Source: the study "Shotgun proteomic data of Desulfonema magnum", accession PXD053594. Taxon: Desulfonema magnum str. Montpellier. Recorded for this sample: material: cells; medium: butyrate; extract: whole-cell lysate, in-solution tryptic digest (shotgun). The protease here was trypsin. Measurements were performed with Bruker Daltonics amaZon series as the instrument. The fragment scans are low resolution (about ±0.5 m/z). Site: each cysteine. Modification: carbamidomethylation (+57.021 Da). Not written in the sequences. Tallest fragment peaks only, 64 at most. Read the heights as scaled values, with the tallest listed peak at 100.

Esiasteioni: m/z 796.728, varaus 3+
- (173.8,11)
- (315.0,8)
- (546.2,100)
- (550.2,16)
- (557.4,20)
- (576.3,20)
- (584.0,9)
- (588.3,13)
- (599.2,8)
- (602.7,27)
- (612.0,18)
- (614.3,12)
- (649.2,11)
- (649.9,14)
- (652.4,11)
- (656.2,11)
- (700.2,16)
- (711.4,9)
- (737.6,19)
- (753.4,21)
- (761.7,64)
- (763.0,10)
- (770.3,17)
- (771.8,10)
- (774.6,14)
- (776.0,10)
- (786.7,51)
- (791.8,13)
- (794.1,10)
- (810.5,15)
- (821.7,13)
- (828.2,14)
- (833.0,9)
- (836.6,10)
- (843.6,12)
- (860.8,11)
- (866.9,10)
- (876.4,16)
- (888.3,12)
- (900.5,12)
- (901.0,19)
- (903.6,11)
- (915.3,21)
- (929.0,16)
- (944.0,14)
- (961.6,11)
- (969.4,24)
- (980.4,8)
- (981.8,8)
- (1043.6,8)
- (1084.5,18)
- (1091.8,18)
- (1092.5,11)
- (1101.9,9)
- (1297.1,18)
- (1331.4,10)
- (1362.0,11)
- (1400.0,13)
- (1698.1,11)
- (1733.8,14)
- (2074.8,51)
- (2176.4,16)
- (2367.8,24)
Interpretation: NVVDEVIMGQVLPCGYGQNPAK
How sure: 0.90
Runners-up: none close
Modified residues: only the fixed ones; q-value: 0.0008; Source protein: Acetyl-CoA acetyltransferase (atoB, A0A975BPU3); Species: Desulfonema magnum; Order not shown by the fragments: N1-V6, G9-Q10, P13-Y16, G17-Q18, P20-K22
Ion assignments: 315.0 is y3 | 614.3 is y6 | 1091.8 is y10 | 546.2 is y10++ | 602.7 is y11++ | 652.4 is y12++ | 810.5 is y15++ | 866.9 is y16++ | 656.2 is b6 | 900.5 is b8 | 888.3 is b16++ | 980.4 is b18++ | 584.0 is b11-H2O++ | 557.4 is y5 or b5